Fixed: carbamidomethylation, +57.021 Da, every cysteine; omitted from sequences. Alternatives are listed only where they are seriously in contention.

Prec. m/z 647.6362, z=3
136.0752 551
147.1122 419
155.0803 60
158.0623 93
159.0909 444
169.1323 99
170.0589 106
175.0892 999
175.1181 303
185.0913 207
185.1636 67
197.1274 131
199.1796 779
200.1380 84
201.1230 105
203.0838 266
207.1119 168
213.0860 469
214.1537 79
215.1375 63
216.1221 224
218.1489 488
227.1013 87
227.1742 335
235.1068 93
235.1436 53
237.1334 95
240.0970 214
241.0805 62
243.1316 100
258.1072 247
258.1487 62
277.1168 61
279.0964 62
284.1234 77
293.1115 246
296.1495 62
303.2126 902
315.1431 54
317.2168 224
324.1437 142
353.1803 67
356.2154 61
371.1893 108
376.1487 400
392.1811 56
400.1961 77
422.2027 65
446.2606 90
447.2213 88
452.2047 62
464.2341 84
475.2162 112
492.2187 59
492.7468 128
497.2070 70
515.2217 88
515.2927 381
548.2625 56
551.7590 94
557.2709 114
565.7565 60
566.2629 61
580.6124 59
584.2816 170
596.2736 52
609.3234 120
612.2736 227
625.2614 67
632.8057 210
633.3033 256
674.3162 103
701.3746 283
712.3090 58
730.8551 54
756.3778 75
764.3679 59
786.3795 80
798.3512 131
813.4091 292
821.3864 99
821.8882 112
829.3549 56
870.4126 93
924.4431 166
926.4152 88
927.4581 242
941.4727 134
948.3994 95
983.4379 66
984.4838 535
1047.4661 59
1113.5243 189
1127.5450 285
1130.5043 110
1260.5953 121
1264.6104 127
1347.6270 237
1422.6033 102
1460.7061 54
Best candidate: MAPDYVHWQGFYEVAK
Est. probability: 0.99
PTMs: none | Calculated monoisotopic mass: 1939.8927 Da | Backbone bonds with an ion: 11 of 15 | Stretches of unproven order: M1-A2, D4-V6, G10-F11
Ions assigned: 175.09 (a2) | 136.08 (immonium Y) | 218.15 (y2) | 159.09 (immonium W) | 147.11 (y1) | 376.15 (int PDY) | 813.41 (y7) | 1127.55 (y9) | 203.08 (b2) | 633.30 (y10^2 M+1) | 612.27 (int PDYVH) | 317.22 (y3) | 632.81 (y10^2) | 924.44 (y8-17) | 941.47 (y8) | 798.35 (int PDYVHW) | 1264.61 (y10) | 609.32 (y5) | 821.89 (y13^2 M+1) | 475.22 (int PDYV) | 201.12 (y2-17) | 821.39 (y13^2) | 446.26 (y4) | 515.22 (int DYVH) | 200.14 (y2-18) | 284.12 (int APD) | 400.20 (int YVH) | 452.20 (int HWQ) | 392.18 (int YEV)

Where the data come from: The biological source of the sample is Nitrospira moscoviensis. Conditions of this sample: run type: fraction series; strain: M-1; genome: NZ_CP011801.1; material: cells; medium: NOB mineral salts medium with nitrite; setting: membrane bioreactor, steady state; extract: soluble protein fraction, high pH reversed-phase fractionated; fraction: high pH fraction 6. Protease used: trypsin. Acquired on Q Exactive.